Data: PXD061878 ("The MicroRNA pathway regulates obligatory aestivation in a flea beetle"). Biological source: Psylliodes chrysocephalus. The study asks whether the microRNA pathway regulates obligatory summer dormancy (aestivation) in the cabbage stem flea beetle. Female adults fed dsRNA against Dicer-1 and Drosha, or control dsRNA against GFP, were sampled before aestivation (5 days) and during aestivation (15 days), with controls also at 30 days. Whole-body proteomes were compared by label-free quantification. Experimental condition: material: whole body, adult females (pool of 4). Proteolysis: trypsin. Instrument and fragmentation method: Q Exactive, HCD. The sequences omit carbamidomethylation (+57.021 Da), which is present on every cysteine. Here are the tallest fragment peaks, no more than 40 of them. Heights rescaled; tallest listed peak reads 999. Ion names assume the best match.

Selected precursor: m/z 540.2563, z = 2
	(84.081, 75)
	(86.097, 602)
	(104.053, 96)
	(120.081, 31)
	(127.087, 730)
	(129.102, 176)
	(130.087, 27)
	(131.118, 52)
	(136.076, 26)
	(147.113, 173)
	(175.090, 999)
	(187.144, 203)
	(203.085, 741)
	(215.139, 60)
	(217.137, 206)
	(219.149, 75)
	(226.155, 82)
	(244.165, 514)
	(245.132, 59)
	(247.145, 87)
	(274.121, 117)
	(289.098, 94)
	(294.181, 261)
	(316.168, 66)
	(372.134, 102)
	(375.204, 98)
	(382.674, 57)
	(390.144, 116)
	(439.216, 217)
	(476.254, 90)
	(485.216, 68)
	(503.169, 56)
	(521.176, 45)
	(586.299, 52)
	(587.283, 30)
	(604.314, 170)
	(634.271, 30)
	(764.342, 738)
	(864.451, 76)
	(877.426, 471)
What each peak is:
m/z 84.08: imm K-NH3
m/z 86.10: imm L/I
m/z 104.05: imm M
m/z 129.10: y1-H2O
m/z 130.09: y1-NH3
m/z 147.11: y1
m/z 175.09: a2
m/z 203.09: b2
m/z 217.14: int. MI-CO
m/z 226.16: y2-H2O
m/z 244.17: y2
m/z 245.13: int. MI
m/z 274.12: int. IC
m/z 289.10: int. CQ
m/z 316.17: b3
m/z 372.13: int. CQT-H2O
m/z 375.20: y3
m/z 382.67: y6++
m/z 390.14: int. CQT
m/z 439.22: y7++
m/z 476.25: y4
m/z 586.30: y5-H2O
m/z 587.28: y5-NH3
m/z 604.31: y5
m/z 764.34: y6
m/z 877.43: y7
Peptide: AMICQTMPK
ID confidence: confident
PTMs: only the fixed ones
Monoisotopic mass: 1078.4973 Da
Precursor mass error: +0.7 ppm
From protein: Uncharacterized protein (PSYICH_LOCUS2983, A0A9P0CMK9)
Residues: 179-187
Species: Psylliodes chrysocephalus
Precursor neutral mass: 1078.498 Da
Order not shown by the fragments: A1-M2